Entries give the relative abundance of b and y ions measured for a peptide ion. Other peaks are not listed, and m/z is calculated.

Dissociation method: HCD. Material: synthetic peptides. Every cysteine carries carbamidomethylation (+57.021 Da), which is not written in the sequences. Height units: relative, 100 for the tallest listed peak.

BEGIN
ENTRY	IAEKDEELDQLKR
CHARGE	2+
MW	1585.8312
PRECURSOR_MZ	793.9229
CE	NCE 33
peak  Product m/z  Height (%)  Annotation
1  175.119  50  y1
2  185.128  51  b2
3  303.214  15  y2
4  314.171  15  b3
5  416.298  11  y3
6  442.266  5  b4
7  515.780  2  y8++
8  544.357  64  y4
9  557.293  20  b5
10  573.293  6  y9++
11  637.341  74  y10++
12  659.383  33  y5
13  686.336  8  b6
14  701.862  44  y11++
15  706.867  2  b12++
16  737.381  64  y12++
17  772.468  38  y6
18  815.378  7  b7
19  901.510  36  y7
20  928.462  3  b8
21  1030.553  53  y8
22  1043.489  8  b9
23  1145.580  100  y9
24  1171.548  2  b10
25  1273.675  24  y10
26  1284.632  3  b11
27  1402.717  14  y11
28  1412.727  2  b12
29  1473.754  4  y12
END

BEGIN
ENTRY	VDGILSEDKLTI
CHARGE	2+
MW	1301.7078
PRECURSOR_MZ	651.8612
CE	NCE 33
peak  Product m/z  Height (%)  Annotation
1  132.102  13  y1
2  215.103  32  b2
3  233.150  19  y2
4  272.124  100  b3
5  385.208  19  b4
6  474.329  9  y4
7  498.292  3  b5
8  589.356  8  y5
9  718.398  5  y6
10  805.430  23  y7
11  829.394  2  b8
12  918.514  21  y8
13  1070.573  7  b10
14  1088.620  4  y10
15  1171.620  2  b11
16  1203.647  3  y11
END

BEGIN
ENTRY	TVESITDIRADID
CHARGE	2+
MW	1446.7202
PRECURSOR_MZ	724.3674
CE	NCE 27
peak  Product m/z  Height (%)  Annotation
1  134.045  3  y1
2  201.123  78  b2
3  247.129  7  y2
4  330.166  26  b3
5  417.198  20  b4
6  516.272  2  y9++
7  530.282  4  b5
8  589.294  19  y5
9  601.307  6  b11++
10  624.309  5  y11++
11  631.330  3  b6
12  657.849  1  b12++
13  702.378  35  y6
14  746.357  2  b7
15  817.405  27  y7
16  918.453  100  y8
17  1015.542  4  b9
18  1031.537  22  y9
19  1086.579  2  b10
20  1118.569  48  y10
21  1201.606  11  b11
22  1247.611  63  y11
END

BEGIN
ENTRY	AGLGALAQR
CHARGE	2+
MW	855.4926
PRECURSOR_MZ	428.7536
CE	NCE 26
peak  Product m/z  Height (%)  Annotation
1  129.066  3  b2
2  175.119  4  y1
3  242.150  9  b3
4  244.153  1  y4++
5  299.171  6  b4
6  303.178  5  y2
7  308.182  1  y6++
8  364.724  12  y7++
9  370.208  6  b5
10  374.215  24  y3
11  393.235  2  y8++
12  483.293  2  b6
13  487.299  31  y4
14  558.336  21  y5
15  615.357  100  y6
16  728.441  6  y7
17  785.463  6  y8
END

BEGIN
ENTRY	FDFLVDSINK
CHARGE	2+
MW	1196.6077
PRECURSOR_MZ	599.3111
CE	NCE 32
peak  Product m/z  Height (%)  Annotation
1  147.113  10  y1
2  261.156  60  y2
3  263.103  88  b2
4  374.240  9  y3
5  410.171  42  b3
6  461.272  38  y4
7  523.255  6  b4
8  576.299  58  y5
9  675.367  100  y6
10  788.451  56  y7
11  935.520  45  y8
12  1050.547  26  y9
END

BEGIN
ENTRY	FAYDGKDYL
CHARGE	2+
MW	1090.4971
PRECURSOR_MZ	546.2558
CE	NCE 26
peak  Product m/z  Height (%)  Annotation
1  132.102  12  y1
2  219.113  58  b2
3  295.165  2  y2
4  382.176  3  b3
5  399.177  1  b7++
6  437.203  13  y7++
7  472.722  1  y8++
8  480.709  1  b8++
9  497.203  4  b4
10  538.287  3  y4
11  595.309  22  y5
12  710.336  33  y6
13  797.346  7  b7
14  873.399  100  y7
15  944.436  29  y8
16  960.410  11  b8
END

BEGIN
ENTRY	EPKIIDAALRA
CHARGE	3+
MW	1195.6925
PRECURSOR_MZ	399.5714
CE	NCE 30
peak  Product m/z  Height (%)  Annotation
1  215.642  2  y4++
2  227.103  16  b2
3  234.644  2  b4++
4  246.156  9  y2
5  251.161  2  y5++
6  291.186  5  b5++
7  348.700  10  b6++
8  355.198  22  b3
9  359.240  58  y3
10  384.219  3  b7++
11  430.277  91  y4
12  468.282  30  b4
13  485.806  4  y9++
14  501.314  89  y5
15  581.366  6  b5
16  616.341  100  y6
17  696.393  3  b6
18  729.425  22  y7
19  767.430  2  b7
20  842.509  14  y8
END

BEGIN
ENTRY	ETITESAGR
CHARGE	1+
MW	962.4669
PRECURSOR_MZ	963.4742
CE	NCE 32
peak  Product m/z  Height (%)  Annotation
1  175.119  52  y1
2  231.098  22  b2
3  232.140  10  y2
4  303.178  16  y3
5  344.182  10  b3
6  390.210  100  y4
7  445.229  17  b4
8  519.252  10  y5
9  574.272  10  b5
10  620.300  10  y6
11  661.304  9  b6
12  733.384  8  y7
13  834.432  54  y8
END